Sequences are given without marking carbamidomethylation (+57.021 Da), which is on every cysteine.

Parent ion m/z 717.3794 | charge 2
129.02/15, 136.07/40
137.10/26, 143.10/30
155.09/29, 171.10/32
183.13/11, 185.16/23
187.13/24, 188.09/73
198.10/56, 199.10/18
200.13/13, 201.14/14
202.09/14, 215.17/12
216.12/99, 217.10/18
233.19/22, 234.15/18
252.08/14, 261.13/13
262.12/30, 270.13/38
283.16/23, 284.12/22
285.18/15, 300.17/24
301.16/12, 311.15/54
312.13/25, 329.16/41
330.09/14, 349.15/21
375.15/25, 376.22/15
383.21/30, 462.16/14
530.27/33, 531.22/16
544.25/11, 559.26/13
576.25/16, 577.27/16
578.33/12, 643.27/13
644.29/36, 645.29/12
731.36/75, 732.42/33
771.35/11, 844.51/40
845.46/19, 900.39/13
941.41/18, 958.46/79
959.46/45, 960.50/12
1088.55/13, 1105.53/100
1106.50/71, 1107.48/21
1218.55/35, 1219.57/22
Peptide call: NTLFNLSNFLDK(+8.01) 99%
Modified residues: a heavy SILAC label on K12
Formula: C59[13C]6H100N14[15N]2O20
Error: +0.0 ppm
Intensity explained: 60%
Bonds covered: 10 of 11
Residues whose order the peaks leave open: N1-T2
Explained peaks:
ion	m/z
y9	1105.53
b2	216.12
y8	958.46
y6	731.36
a2	188.09
y9 isotope	1106.50
b2-H2O	198.10
b3-H2O	311.15
y8 isotope	959.46
b3	329.16
y7	844.51
y2	270.13
y5	644.29
y10	1218.55
y6 isotope	732.42
y4	530.27
y3	383.21
y1	155.09
y10 isotope	1219.57
y7 isotope	845.46
y8-NH3	941.41
y4 isotope	531.22
y2-H2O	252.08
y9-NH3	1088.55
y5 isotope	645.29

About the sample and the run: Sample: Homo sapiens. Data were collected on Orbitrap Fusion. Expect fragment mass errors of up to 0.5 m/z.